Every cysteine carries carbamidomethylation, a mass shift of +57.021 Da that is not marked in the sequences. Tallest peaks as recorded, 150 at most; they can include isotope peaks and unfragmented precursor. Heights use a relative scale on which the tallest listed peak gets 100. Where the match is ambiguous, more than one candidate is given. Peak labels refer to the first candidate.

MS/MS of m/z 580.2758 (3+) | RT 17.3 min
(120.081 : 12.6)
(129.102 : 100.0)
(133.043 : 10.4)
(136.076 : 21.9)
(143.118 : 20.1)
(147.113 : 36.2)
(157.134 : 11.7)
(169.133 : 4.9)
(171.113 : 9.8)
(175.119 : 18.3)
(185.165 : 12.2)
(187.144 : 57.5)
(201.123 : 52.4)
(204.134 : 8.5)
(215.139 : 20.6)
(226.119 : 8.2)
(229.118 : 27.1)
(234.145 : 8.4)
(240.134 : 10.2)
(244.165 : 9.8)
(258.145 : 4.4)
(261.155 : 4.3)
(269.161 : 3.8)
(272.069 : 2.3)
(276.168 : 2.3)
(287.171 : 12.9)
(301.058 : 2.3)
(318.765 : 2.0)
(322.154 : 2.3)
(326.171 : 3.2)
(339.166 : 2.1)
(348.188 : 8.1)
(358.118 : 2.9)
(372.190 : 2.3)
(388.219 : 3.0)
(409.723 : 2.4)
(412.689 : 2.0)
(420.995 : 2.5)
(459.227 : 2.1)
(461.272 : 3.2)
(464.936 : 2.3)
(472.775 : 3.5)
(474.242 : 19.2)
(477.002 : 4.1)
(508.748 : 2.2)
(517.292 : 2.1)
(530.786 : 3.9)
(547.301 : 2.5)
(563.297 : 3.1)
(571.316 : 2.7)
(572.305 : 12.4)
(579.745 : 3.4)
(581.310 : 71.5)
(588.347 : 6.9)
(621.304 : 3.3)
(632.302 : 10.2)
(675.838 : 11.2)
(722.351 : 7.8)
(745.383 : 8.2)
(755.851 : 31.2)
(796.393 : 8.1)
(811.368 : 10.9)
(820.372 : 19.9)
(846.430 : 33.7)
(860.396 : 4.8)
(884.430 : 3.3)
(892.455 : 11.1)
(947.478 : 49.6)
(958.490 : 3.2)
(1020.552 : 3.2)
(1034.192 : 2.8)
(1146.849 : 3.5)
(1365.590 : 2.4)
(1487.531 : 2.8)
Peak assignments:
* 129.102 = y1-H2O
* 133.043 = immonium C(cam)
* 147.113 = y1
* 201.123 = a2
* 229.118 = b2
* 234.145 = y2
* 348.188 = y3
* 372.190 = int. QDK
* 461.272 = y4
* 621.304 = y5
* 675.838 = y12^2
* 722.351 = y6
* 755.851 = y13^2
* 811.368 = y14-H2O^2
* 820.372 = y14^2
* 892.455 = y8
* 1020.552 = y9
First choice: VECSQDKGLTCLNSK [99%]
Modified residues: only the fixed ones
Chemical formula: C69H119N21O27S2
Theoretical neutral mass: 1737.8026 Da
Mass error: +1.7 ppm
Backbone bonds with an ion: 11 of 14
Observed mass: 1737.806 Da
Residues the ladder does not order: S4-D6, G8-L9

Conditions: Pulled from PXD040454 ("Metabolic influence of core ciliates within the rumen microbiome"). Sampled organism(s): Capra hircus. Sample details: material: rumen fluid. For digestion, trypsin was used. Spectra were acquired on Q Exactive HF.